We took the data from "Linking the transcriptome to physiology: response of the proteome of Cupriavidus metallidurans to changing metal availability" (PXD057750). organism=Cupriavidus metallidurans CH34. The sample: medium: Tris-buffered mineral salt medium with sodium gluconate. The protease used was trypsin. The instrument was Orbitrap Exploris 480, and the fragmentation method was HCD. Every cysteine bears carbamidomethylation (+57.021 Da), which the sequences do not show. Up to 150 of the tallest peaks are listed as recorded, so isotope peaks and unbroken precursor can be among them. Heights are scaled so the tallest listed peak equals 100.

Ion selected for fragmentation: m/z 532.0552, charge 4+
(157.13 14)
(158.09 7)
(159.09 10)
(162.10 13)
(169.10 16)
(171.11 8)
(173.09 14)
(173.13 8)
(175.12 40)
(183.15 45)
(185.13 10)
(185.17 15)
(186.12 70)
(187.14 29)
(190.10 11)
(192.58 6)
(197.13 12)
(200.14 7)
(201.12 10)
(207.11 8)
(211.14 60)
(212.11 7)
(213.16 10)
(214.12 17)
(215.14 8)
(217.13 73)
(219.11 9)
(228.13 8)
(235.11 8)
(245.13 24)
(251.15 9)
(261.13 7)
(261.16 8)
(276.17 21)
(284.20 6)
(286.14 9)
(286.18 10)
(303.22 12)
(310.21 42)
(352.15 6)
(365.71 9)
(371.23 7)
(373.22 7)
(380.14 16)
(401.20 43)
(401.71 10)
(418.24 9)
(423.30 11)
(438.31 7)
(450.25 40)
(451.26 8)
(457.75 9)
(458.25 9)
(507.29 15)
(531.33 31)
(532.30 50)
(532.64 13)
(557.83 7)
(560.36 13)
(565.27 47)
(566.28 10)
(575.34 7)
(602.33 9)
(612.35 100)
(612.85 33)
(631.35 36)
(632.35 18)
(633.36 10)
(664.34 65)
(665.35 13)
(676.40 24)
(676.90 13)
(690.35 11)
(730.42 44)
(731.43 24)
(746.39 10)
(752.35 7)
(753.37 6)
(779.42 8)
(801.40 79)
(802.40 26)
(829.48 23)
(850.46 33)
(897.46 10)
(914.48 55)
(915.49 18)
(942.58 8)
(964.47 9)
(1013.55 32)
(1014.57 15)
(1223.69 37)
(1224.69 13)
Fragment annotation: a2 (186.12) | b2 (214.12) | y2 (303.22) | y6^2+ (365.71) | y3 (418.24) | y10^2+ (557.83) | y5 (631.35) | y5 iso1 (632.35) | y6 (730.42) | y6 iso1 (731.43) | b7-NH3 (753.37) | y7 (829.48) | y8 (942.58)
Candidate: NVLKEGEQITALVVNVDRK (prob. 0.90)
Mods: none
Chemical formula: C92H161N27O30
Error: +0.7 ppm
Explained intensity: 15%
Bonds covered: 8 of 18
Observed mass: 2124.192 Da
Order taken from the database: N1-V2, L3-I9, T10-A11, N15-V16, R18-K19